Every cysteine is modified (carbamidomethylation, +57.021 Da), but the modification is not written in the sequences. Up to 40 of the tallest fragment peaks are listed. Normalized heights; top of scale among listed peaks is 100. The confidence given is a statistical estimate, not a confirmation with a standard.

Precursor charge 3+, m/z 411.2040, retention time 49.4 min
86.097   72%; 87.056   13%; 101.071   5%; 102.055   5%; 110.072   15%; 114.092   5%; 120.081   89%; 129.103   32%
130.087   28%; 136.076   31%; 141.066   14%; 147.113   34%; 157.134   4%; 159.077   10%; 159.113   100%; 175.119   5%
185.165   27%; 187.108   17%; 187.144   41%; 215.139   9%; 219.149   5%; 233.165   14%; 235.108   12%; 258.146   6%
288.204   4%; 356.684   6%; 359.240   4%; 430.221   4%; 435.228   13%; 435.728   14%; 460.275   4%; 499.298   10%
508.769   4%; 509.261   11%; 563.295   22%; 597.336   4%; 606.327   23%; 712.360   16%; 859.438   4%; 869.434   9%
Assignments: y1 (147.113), y4 (460.275), y5 (597.336), y6 (712.360), y6^2 (356.684), y7 (859.438), y7^2 (430.221), b2 (187.108), b3 (258.146), y1-H2O (129.103), y1-NH3 (130.087), a2 (159.113), L/I immonium (86.097), E immonium (102.055), H immonium (110.072), F immonium (120.081)
Peptide: SVADFN(+0.98)HALEK
Estimated confidence: very strong, 99%
Theoretical neutral mass: 1230.5881 Da; Bonds covered: 7 of 10; Observed mass: 1230.590 Da

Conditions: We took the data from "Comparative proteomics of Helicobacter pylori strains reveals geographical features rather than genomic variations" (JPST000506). Digestion protease: trypsin.